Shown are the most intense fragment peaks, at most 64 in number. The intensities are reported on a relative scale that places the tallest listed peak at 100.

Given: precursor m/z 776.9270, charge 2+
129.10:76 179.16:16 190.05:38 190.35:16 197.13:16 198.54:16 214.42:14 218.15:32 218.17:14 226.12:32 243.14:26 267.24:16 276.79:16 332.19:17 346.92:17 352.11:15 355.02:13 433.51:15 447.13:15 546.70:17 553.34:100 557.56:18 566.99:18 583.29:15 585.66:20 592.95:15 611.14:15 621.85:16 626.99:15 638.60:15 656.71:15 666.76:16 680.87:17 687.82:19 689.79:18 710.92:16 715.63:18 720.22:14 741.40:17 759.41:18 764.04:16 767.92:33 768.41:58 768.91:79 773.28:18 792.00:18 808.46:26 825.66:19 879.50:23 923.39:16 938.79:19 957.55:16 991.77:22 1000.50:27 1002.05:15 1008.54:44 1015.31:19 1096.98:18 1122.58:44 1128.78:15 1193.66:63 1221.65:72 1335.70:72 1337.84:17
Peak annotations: 218.15 [y2], 332.19 [y3], 1000.50 [y10], 553.34 [b5], 808.46 [b8], 879.50 [b9], 1008.54 [b10], 1122.58 [b11], 1221.65 [b12], 1335.70 [b13], 1193.66 [a12], 767.92 [parent-H2O++], 768.41 [parent-NH3++], 768.91 [parent-NH3++ isotope]
Candidate peptides:
- RPSLVPASAENVNKA - 0.99
Mods: none
Molecular formula: C66H113N21O22
Monoisotopic mass: 1551.8369 Da
Precursor error: +1.6 ppm
Explained intensity: 43%
Bond coverage: 7 of 14
Measured neutral mass: 1551.839 Da
Residues whose order the peaks leave open: R1-V5, P6-S8, K14-A15

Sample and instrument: The sample was obtained from Homo sapiens. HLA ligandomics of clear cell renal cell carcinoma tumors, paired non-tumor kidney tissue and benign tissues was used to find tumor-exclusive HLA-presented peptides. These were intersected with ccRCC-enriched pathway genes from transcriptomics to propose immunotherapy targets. Sample details: material: tumor tissue; clinical group: clear cell renal cell carcinoma; extract: HLA class II peptides (Tü39 and L243 immunoprecipitation). Measurement was carried out with no protease digestion. The fragmentation method was HCD, and the measurements were made on LTQ Orbitrap.